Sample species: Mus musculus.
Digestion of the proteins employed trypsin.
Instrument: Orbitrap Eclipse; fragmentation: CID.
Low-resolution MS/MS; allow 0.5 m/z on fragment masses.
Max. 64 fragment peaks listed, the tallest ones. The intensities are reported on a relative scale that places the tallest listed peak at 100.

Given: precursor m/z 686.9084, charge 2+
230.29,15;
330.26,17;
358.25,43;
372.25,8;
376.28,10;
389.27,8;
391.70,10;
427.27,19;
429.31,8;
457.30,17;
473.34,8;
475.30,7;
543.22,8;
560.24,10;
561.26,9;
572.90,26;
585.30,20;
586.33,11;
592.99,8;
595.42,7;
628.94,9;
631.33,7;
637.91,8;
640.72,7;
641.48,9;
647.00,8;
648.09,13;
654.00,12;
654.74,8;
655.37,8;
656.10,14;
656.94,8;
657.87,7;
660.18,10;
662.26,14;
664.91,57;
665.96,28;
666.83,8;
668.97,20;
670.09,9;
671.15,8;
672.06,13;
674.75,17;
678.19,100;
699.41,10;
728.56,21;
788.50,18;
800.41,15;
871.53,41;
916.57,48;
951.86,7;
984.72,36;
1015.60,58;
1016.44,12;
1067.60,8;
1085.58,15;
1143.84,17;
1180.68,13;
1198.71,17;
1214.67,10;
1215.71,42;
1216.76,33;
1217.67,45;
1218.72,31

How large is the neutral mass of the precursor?
Computed: 1371.802 Da. Method: (m/z − 1.00728) × 2.

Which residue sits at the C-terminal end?
That is arginine (R).

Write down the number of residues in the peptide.
Its length is 10 residues.

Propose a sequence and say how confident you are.
(+229.16)-QVQNTAITLR
Assignment confidence: confident

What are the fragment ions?
- 330.26: a1
- 358.25: b1
- 372.25: y3-NH3
- 389.27: y3
- 429.31: a2
- 457.30: b2
- 585.30: b3
- 678.19: precursor-H2O 2+
- 699.41: b4
- 788.50: y7
- 800.41: b5
- 871.53: b6
- 916.57: y8
- 984.72: b7
- 1015.60: y9
- 1016.44: y9 isotope
- 1067.60: b8-H2O
- 1085.58: b8
- 1180.68: b9-H2O
- 1198.71: b9